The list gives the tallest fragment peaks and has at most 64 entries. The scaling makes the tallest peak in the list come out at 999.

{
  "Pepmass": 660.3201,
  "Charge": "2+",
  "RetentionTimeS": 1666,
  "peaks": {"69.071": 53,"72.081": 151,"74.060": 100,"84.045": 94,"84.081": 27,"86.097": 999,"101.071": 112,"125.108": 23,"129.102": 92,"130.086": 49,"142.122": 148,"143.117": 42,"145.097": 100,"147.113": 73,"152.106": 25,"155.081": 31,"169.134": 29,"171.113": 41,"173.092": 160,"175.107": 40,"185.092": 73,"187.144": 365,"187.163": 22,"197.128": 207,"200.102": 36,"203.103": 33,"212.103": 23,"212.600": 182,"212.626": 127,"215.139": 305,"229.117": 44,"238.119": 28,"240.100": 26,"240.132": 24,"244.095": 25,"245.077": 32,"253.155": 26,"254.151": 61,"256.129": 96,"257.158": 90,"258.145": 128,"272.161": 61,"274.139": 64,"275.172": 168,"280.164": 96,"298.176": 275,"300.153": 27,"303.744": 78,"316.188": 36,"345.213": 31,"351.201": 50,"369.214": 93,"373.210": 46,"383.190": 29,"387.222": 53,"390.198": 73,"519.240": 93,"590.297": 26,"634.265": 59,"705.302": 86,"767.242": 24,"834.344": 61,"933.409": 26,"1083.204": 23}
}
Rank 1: ITTAVEADEDQK, 0.99
Formula: C54H90N14O24 | Calculated monoisotopic mass: 1318.6252 Da | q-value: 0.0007 | Protein match: ATP synthase subunit delta (atpH, A0A3F3HAQ3) | Position in protein: 113-124 | Organism: Fructobacillus tropaeoli | Measured neutral mass: 1318.626 Da | Residues the ladder does not order: I1-T2
Peaks accounted for:
* 147.113 = y1 +K
* 275.172 = y2 +Q
* 390.198 = y3 +D
* 519.240 = y4 +E
* 634.265 = y5 +D
* 705.302 = y6 +A
* 834.344 = y7 +E
* 933.409 = y8 +V
* 215.139 = b2 +IT
* 316.188 = b3 +T
* 387.222 = b4 +A
* 129.102 = y1-H2O
* 130.086 = y1-NH3
* 257.158 = y2-H2O
* 258.145 = y2-NH3
* 197.128 = b2-H2O
* 298.176 = b3-H2O
* 369.214 = b4-H2O
* 187.144 = a2
* 143.117 = int. AV-CO
* 145.097 = int. TA-CO
* 155.081 = int. TA-H2O
* 171.113 = int. AV
* 173.092 = int. TA
* 175.107 = int. TT-CO
* 185.092 = int. TT-H2O
* 203.103 = int. TT
* 229.117 = int. VE
* 244.095 = int. DQ
* 245.077 = int. DE
* 254.151 = int. TAV-H2O
* 256.129 = int. TTA-H2O
* 272.161 = int. TAV
* 274.139 = int. TTA
* 300.153 = int. AVE
* 373.210 = int. TTAV
* 72.081 = immonium V
* 74.060 = immonium T
* 84.045 = immonium E-H2O
* 84.081 = immonium K-NH3
* 86.097 = immonium L/I
* 101.071 = immonium Q

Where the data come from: The sample was obtained from Fructobacillus tropaeoli. Digestion of the proteins employed trypsin. Which instrument and fragmentation? Q Exactive HF and HCD.